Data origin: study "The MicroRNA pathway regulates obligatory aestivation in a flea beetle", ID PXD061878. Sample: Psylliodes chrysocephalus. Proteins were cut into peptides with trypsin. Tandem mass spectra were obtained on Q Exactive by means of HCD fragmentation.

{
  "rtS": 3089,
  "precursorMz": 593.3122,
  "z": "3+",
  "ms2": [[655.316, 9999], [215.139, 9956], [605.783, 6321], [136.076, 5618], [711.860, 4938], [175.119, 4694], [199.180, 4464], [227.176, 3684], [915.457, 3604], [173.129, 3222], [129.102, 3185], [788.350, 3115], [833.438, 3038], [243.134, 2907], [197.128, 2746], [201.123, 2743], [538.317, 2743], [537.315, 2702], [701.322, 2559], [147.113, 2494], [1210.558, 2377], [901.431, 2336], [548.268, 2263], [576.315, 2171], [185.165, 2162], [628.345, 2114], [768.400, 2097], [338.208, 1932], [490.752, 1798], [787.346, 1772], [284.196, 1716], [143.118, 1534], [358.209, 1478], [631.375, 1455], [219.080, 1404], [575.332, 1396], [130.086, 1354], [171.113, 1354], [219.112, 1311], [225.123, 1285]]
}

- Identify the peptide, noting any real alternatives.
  {"EILLVDDFSDKENLK": "99%"}

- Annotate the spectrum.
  [(129.10, "y1-H2O"), (130.09, "y1-NH3"), (147.11, "y1"), (199.18, "IL-CO internal"), (215.14, "a2"), (225.12, "b2-H2O"), (227.18, "IL internal"), (243.13, "b2"), (338.21, "b3-H2O"), (490.75, "y8++"), (548.27, "y9++"), (605.78, "y10++"), (631.38, "y5"), (655.32, "y11++"), (711.86, "y12++"), (768.40, "y13++"), (833.44, "y7"), (1210.56, "y10")]